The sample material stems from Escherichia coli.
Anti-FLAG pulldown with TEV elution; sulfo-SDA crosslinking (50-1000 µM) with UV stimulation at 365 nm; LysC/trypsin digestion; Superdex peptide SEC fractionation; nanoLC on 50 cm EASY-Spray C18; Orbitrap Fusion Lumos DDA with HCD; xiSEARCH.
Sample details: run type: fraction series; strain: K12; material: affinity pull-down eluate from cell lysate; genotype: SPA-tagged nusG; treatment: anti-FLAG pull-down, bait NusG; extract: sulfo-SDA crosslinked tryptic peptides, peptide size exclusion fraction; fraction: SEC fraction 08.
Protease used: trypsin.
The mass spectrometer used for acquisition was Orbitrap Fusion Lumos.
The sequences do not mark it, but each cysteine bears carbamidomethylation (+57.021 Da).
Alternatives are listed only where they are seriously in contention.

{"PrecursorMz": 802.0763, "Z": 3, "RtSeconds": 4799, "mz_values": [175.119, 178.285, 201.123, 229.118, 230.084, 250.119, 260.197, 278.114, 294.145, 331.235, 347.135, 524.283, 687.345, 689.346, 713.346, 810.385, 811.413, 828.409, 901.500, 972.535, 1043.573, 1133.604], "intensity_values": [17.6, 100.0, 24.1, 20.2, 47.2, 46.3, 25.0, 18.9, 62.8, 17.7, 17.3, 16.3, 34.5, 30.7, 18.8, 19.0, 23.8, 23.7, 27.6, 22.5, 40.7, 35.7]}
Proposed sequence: NYSSPPNFGAQVVAAVLNDEALK, strong, 90%
Modified residues: none | Intensity explained: 36% | Bonds covered: 7 of 22 | Precursor neutral mass: 2403.207 Da | Order taken from the database: N1-Y2, S3-V13, V16-L17, N18-E20, L22-K23
Ions assigned:
* 250.119 = a2
* 260.197 = y2
* 278.114 = b2
* 331.235 = y3
* 347.135 = b3-H2O
* 689.346 = y6
* 901.500 = y8
* 972.535 = y9
* 1043.573 = y10